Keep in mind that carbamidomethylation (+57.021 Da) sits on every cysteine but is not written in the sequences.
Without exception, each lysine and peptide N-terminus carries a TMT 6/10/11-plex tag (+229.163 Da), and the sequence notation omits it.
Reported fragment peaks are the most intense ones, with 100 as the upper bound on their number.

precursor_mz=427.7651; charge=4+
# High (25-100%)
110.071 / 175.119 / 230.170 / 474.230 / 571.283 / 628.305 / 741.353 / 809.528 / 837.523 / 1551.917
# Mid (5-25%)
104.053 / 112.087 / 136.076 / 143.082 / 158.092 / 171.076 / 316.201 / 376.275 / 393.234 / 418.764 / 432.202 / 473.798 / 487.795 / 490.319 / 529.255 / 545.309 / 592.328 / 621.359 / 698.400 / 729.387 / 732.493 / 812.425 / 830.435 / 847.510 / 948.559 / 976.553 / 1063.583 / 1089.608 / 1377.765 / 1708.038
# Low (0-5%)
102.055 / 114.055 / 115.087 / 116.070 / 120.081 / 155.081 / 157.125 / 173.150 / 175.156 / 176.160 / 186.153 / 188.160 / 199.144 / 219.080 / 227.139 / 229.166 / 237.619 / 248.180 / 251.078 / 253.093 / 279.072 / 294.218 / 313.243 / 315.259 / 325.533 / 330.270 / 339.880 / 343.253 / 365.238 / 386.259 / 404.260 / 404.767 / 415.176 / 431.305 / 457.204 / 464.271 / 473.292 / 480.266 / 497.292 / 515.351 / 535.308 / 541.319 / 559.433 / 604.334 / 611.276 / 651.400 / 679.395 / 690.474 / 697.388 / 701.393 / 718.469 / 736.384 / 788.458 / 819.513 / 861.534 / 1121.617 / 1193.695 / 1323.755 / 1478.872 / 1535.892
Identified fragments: 230.170 is intact tag | 175.119 is y(1) | 1708.038 is prec | 847.510 is b(3) | 1063.583 is b(5) | 976.553 is b(4) | 948.559 is a(4) | 158.092 is y(1)-NH3 | 104.053 is Imm-M | 732.493 is y(4) | 112.087 is Imm-R-NH3 | 819.513 is a(3) | 559.433 is a(1) | 515.351 is y(2)-NH3 | 480.266 is b(4)-NH3^2 | 294.218 is b(1)^2 | 718.469 is b(2) | 861.534 is y(5) | 102.055 is Imm-E | 690.474 is a(2) | 1121.617 is y(7)
Candidates, best first:
1) KMEESLKR (high, 90%)
Monoisotopic mass: 1707.0322 Da
Precursor error: -0.5 ppm
Share of listed intensity explained: 24%
Cleavages seen: 6 of 7
From protein: Conserved oligomeric Golgi complex subunit 2 (COG2, Q14746)
Location: 659-666
Protein's organism: Homo sapiens
Order not fixed by the main ion series: L6-K7

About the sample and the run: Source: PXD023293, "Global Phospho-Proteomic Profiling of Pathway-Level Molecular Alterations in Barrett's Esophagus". Species sampled: Homo sapiens. Conditions of this sample: material: esophageal biopsy; multiplexed: Barrett's esophagus, paired adjacent normal and non-Barrett's control biopsies. The digestion used trypsin. Instrument used: Q Exactive HF-X. The software merged each recognised isotope cluster into one peak at charge 1.